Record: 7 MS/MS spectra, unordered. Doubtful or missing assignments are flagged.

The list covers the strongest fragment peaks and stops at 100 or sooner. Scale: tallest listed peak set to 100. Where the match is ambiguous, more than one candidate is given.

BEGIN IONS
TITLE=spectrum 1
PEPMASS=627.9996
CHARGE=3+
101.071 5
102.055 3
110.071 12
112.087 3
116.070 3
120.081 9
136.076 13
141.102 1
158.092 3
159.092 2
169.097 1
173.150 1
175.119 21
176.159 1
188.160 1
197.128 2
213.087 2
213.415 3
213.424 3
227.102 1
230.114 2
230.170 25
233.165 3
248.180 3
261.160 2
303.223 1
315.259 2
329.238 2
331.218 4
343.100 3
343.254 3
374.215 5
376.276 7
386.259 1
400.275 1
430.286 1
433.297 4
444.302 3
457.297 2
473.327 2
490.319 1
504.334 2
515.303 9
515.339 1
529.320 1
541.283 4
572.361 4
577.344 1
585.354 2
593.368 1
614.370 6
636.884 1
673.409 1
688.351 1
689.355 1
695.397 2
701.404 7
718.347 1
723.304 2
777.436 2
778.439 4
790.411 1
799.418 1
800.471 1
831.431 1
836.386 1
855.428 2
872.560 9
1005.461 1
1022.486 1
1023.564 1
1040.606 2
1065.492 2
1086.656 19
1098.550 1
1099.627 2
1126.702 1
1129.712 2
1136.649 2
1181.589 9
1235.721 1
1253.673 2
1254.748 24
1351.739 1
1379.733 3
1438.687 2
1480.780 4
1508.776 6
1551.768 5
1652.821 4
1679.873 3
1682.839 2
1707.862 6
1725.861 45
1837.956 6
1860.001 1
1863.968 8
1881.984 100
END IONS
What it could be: not identified

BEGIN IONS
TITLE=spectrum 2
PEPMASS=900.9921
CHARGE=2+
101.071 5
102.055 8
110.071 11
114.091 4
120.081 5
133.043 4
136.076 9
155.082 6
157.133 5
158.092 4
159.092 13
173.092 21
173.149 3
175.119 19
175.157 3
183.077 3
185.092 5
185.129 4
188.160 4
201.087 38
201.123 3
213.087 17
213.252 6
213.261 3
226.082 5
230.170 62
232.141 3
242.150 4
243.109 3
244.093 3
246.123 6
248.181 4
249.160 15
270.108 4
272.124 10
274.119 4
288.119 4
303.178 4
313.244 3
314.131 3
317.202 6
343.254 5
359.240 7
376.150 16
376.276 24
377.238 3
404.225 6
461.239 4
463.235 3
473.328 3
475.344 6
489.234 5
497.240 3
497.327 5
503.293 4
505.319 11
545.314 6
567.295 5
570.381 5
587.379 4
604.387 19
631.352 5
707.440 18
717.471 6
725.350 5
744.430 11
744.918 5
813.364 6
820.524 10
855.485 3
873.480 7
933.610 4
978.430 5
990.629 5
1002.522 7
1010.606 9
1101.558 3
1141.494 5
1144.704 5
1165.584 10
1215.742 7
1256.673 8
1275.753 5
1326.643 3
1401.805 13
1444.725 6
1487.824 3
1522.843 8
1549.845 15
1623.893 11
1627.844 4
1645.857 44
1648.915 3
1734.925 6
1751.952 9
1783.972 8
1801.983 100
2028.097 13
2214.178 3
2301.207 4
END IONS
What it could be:
1. [+229.1629]-SLDMDSIIAEVK[+229.1629], carrying a sodium ion in place of a proton (+21.982 Da) at an undetermined site [low, 40%]
Identified fragments: tag ion at 230.17, y1 at 376.28, y3 at 604.39, immonium E at 102.06, y9 at 1256.67, y2 at 475.34, b5 at 813.36, b1 at 317.20, b3 at 545.31, b10 at 1326.64

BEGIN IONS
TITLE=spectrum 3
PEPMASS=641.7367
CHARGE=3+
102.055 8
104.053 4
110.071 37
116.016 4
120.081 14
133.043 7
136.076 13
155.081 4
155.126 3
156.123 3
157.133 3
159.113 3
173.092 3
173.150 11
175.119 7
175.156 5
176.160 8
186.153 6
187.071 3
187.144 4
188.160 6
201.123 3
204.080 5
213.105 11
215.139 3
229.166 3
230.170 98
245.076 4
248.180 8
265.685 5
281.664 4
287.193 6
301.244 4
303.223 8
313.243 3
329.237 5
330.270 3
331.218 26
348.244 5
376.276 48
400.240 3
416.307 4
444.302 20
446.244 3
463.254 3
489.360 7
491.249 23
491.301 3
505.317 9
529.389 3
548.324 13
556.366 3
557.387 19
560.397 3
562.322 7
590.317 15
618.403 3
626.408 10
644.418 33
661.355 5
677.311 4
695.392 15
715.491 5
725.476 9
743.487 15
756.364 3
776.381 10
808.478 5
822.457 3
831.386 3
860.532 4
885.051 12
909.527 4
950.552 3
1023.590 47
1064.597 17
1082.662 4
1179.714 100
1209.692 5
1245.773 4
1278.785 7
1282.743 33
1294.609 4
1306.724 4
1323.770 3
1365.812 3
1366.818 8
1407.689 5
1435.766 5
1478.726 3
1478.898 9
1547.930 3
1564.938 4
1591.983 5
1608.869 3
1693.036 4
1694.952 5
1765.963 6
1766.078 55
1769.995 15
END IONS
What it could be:
1. [+229.1629]-TLLSVPGYK[+229.1629]EK[+229.1629] isolated at M+1 [high, 99%]
Formula: C81[13C]12H155N16[15N]3O23; Explained intensity: 44%; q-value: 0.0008
Identified fragments: y6 at 1179.71, tag ion at 230.17, y1 at 376.28, b4 at 644.42, b1 at 331.22, b2 at 444.30, b3 at 557.39, b5 at 743.49, immonium Y at 136.08, b4-H2O at 626.41, y9 at 1478.90, y2 at 505.32, b5-H2O at 725.48, y8 M+1 at 1366.82, immonium E at 102.06, a1 at 303.22, y7 at 1278.79, y10 at 1591.98, a5 at 715.49, a2 at 416.31, y5 at 1082.66, a3 at 529.39, y8 at 1365.81

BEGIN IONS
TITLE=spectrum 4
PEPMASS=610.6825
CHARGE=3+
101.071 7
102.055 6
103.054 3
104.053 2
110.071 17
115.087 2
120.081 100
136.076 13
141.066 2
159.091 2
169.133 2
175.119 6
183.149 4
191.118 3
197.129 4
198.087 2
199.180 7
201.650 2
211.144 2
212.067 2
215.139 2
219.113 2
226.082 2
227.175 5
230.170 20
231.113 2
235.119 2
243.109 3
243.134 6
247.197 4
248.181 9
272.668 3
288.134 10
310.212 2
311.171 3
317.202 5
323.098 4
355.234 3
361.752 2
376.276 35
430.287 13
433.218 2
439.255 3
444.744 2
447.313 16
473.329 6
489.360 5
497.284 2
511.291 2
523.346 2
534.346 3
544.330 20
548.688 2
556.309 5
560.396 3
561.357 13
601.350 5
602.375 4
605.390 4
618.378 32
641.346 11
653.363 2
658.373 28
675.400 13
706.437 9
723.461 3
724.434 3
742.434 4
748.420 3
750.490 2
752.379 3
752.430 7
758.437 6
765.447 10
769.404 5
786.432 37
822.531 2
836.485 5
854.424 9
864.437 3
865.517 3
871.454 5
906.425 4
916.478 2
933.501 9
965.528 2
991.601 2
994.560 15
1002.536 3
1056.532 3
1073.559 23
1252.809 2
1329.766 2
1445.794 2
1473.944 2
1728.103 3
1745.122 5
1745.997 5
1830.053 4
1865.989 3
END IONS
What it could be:
1. LLQSNPVLEAFGNAK[+229.1629] [high, 99%]
Formula: C80[13C]4H137N20[15N]O24; Explained intensity: 52%; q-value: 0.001
Identified fragments: immonium F at 120.08, y1 at 376.28, y4 at 618.38, tag ion at 230.17, y3-NH3 at 544.33, y2 at 447.31, b9 at 994.56, y3 at 561.36, y2-NH3 at 430.29, y5 at 765.45, a2 at 199.18, b7 at 752.43, immonium Q at 101.07, int. LE at 243.13, immonium E at 102.06, y4-NH3 at 601.35, y6 at 836.49, b2 at 227.18, b5 at 556.31, int. PV at 197.13, int. AF-CO at 191.12, int. PVLE at 439.26, a7 at 724.43, b3 at 355.23, y5-NH3 at 748.42, b8 at 865.52, int. GNA at 243.11, int. NPV at 311.17, y3-NH3++ at 272.67, int. PV-CO at 169.13, int. PVL at 310.21, y7 at 965.53, b6 at 653.36, int. AF at 219.11, int. LE-CO at 215.14

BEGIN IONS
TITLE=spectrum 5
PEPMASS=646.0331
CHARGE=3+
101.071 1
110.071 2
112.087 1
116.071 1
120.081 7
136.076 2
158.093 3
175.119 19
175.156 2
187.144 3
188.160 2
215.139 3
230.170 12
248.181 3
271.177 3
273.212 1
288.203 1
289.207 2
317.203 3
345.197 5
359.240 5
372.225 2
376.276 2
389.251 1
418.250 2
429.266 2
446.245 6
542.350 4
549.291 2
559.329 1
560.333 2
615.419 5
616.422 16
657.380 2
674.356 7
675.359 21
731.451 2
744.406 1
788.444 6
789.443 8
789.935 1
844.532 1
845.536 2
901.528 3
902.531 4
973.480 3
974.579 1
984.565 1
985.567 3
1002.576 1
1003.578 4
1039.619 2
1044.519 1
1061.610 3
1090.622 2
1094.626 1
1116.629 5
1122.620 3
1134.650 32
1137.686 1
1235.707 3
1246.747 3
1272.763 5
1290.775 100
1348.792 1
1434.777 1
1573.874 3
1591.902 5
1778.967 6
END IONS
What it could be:
1. [+229.1629]-N[+0.9840]K[+229.1629]YQELINDIAR [low, 50%]
Identified fragments: y1 at 175.12, tag ion at 230.17, b1 at 345.20, y11 at 1591.90, y3 at 359.24, b5 at 1122.62, a1 at 317.20, y1-NH3 at 158.09, b6 at 1235.71, immonium Y at 136.08, immonium R-NH3 at 112.09, a5 at 1094.63, immonium Q at 101.07, b7 at 1348.79

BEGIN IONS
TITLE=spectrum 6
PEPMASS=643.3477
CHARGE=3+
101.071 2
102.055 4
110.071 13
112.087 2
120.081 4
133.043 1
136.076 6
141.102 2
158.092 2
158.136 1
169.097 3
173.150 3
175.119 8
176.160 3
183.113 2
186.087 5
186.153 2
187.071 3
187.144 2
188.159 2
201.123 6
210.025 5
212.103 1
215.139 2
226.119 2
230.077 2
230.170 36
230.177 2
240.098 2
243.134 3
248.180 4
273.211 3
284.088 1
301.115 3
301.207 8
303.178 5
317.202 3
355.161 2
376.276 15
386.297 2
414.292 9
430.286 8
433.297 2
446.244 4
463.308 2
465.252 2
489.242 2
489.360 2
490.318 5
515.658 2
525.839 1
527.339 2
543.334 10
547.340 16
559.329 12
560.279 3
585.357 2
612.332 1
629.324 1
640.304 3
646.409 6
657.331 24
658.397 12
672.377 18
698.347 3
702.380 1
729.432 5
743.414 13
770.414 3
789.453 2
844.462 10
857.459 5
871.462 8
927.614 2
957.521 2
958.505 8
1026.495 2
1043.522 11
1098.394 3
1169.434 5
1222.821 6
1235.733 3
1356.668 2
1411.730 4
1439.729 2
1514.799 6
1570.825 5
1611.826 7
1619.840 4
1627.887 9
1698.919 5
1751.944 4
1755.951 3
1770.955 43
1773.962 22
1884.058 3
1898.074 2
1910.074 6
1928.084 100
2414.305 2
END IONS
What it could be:
1. [+229.1629]-SELVAN[+0.9840]NVTLPAGEQR [high, 98%]
Formula: C79[13C]4H139N22[15N]O29; Explained intensity: 25%; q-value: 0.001
Identified fragments: tag ion at 230.17, y6 at 657.33, b3 at 559.33, b4 at 658.40, b6 at 844.46, y1 at 175.12, y8 at 871.46, b7 at 958.51, y15 at 1611.83, b5 at 729.43, y2 at 303.18, immonium E at 102.06, b2 at 446.24, y7 at 770.41, y5 at 560.28, b1 at 317.20, y6-NH3 at 640.30, y1-NH3 at 158.09, immonium Q at 101.07, y4 at 489.24, immonium R-NH3 at 112.09

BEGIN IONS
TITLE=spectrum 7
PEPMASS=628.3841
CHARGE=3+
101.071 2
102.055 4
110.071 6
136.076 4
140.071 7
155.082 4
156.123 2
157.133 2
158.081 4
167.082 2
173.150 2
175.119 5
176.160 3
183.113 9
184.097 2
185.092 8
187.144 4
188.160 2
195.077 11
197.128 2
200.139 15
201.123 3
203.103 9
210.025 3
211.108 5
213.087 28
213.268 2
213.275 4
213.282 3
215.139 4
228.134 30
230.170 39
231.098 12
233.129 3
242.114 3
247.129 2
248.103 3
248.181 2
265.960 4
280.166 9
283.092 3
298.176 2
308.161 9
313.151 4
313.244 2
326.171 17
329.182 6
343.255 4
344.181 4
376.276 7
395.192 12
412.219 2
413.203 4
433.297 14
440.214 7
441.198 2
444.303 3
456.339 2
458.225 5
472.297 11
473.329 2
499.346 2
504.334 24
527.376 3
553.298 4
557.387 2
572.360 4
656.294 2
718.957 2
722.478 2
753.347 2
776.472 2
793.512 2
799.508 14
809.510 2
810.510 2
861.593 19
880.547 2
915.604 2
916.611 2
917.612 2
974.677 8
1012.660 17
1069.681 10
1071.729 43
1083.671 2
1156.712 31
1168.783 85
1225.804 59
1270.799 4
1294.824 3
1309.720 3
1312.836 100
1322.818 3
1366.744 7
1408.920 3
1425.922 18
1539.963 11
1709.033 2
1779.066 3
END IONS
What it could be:
1. ETLNISGPPLK[+229.1629]AGK[+229.1629] [high, 99%]
Formula: C79[13C]8H149N19[15N]2O24; Explained intensity: 67%; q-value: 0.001
Identified fragments: y9 at 1312.84, y7 at 1168.78, y8 at 1225.80, y6 at 1071.73, tag ion at 230.17, int. LN at 228.13, b2-H2O at 213.09, y3 at 504.33, y4 at 861.59, y10 at 1425.92, b3-H2O at 326.17, int. LN-CO at 200.14, y2 at 433.30, b2 at 231.10, y11 at 1539.96, a2 at 203.10, int. IS-H2O at 183.11, y5 at 974.68, y1 at 376.28, b4-H2O at 440.21, int. TLN at 329.18, b4 at 458.23, int. GP at 155.08, int. TL-CO at 187.14, b3 at 344.18, int. TL at 215.14, a1 at 102.06, b5-H2O at 553.30, int. IS at 201.12, int. SGP at 242.11, y9-H2O at 1294.82, int. PPLK[+229.1629]AG at 793.51, b4-NH3 at 441.20, int. TL-H2O at 197.13

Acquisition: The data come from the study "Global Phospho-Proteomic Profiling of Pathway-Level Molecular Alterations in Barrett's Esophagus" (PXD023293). Sampled organism(s): Homo sapiens. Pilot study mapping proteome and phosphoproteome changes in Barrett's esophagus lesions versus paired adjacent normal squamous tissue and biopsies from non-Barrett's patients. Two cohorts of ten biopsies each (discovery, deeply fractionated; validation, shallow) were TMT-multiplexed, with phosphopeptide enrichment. Digestion of the proteins employed trypsin. Acquired on Q Exactive HF-X. Processing: isotope clusters collapsed and converted to charge 1; other peaks left as measured.